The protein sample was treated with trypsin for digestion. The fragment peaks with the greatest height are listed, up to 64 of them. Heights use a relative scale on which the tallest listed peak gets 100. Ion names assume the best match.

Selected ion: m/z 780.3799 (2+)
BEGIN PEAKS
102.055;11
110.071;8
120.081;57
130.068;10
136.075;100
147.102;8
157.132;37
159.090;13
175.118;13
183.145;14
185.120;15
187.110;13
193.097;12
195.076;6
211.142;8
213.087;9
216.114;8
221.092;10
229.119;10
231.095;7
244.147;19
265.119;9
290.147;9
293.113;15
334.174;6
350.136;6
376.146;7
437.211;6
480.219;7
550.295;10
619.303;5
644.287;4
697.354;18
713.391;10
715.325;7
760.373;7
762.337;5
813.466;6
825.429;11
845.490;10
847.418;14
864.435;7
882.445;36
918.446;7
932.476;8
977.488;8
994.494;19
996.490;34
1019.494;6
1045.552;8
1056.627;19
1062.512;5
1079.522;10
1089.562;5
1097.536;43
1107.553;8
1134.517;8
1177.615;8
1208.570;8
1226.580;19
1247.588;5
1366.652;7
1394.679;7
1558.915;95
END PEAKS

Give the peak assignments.
102.055 → E immonium
120.081 → F immonium
136.075 → Y immonium
175.118 → y1
193.097 → internal GY-28
213.087 → internal ET-18
221.092 → internal GY
229.119 → internal LD
231.095 → internal ET
265.119 → internal YE-28
290.147 → y2
293.113 → internal YE
334.174 → b3
350.136 → internal GYE
550.295 → y4
697.354 → y5
715.325 → y13-17^2
825.429 → y7
864.435 → y8-18
882.445 → y8
996.490 → y9
1079.522 → y10-18
1097.536 → y10
1208.570 → y11-18
1226.580 → y11

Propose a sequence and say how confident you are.
* LGYETNGGAFFLDR, secure